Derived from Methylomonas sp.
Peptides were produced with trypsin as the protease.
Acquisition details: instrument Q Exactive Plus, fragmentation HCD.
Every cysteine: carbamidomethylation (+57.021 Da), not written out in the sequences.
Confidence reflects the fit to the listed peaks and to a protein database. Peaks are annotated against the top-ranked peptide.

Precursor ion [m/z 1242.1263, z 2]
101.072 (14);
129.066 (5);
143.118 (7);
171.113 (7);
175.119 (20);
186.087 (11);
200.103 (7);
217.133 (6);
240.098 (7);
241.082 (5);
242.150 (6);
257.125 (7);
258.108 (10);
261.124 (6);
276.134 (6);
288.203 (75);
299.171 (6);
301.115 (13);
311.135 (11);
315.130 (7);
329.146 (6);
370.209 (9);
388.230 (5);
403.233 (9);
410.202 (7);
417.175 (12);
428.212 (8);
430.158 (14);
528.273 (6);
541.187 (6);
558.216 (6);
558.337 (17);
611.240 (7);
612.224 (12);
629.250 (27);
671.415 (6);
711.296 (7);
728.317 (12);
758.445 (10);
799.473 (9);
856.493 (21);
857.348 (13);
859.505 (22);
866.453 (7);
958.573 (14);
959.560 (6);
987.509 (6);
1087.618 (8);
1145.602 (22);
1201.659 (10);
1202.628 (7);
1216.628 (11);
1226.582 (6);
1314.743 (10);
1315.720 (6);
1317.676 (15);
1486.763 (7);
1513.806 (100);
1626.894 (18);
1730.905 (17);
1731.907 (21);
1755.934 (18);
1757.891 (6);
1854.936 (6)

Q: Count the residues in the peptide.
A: 24 residues.

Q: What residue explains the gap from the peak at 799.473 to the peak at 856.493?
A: Measured gap 57.020 versus residue mass 57.021: a match to glycine (G).

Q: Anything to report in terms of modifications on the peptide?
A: No.

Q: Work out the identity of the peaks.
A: 101.072 -> imm(Q), 129.066 -> int(AG), 143.118 -> int(AV-CO), 171.113 -> int(AV), 175.119 -> y1, 186.087 -> int(GQ), 200.103 -> int(QA), 240.098 -> int(QE-H2O), 258.108 -> int(QE), 288.203 -> y2, 299.171 -> int(QAV), 301.115 -> b3, 311.135 -> int(EQA-H2O), 315.130 -> int(GQE), 329.146 -> int(EQA), 403.233 -> y3, 428.212 -> int(EQAV), 430.158 -> b4, 541.187 -> b5-NH3, 558.216 -> b5, 611.240 -> b6-H2O, 612.224 -> b6-NH3, 629.250 -> b6, 711.296 -> b7-NH3, 728.317 -> b7, 799.473 -> y7, 856.493 -> y8, 1145.602 -> y11, 1216.628 -> y12, 1317.676 -> y13, 1513.806 -> y15, 1626.894 -> y16, 1755.934 -> y17

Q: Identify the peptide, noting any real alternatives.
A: DGQEQAVELPVTAGTMGPSVIDIR
Probability correct: 99%

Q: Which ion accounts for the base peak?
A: m/z 1513.806: y15, the last 15 residues (PVTAGTMGPSVIDIR), charge 1+.

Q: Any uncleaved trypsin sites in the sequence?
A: No missed sites.

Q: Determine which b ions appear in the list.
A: b3, b4, b5, b6 and b7.

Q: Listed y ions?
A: y1, y2, y3, y7, y8, y11, y12, y13, y15, y16 and y17.